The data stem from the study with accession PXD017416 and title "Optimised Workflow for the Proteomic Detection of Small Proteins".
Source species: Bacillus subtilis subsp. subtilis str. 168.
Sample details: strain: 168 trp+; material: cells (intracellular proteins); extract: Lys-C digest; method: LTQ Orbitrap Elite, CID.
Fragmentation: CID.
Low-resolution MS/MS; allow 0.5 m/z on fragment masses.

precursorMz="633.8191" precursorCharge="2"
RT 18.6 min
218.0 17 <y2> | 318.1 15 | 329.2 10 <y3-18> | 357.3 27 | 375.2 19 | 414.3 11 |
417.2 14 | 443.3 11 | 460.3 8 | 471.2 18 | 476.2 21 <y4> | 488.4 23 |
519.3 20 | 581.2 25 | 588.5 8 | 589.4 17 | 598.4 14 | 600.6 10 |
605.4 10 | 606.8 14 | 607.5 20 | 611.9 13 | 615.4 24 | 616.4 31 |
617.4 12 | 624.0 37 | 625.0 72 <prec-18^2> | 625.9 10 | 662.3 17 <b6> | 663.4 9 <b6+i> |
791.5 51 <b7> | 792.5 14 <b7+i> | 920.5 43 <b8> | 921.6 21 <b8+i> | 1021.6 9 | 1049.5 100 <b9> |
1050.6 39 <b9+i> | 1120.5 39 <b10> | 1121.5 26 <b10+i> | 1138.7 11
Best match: RTSFGLEEEAK 99%
Modifications: none
Chemical formula: C54H87N15O20
Error: -1.2 ppm
Bonds covered: 5 of 10
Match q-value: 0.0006
From protein: 3-isopropylmalate dehydrogenase (leuB, P05645)
Cleavage: one end was not made by the enzyme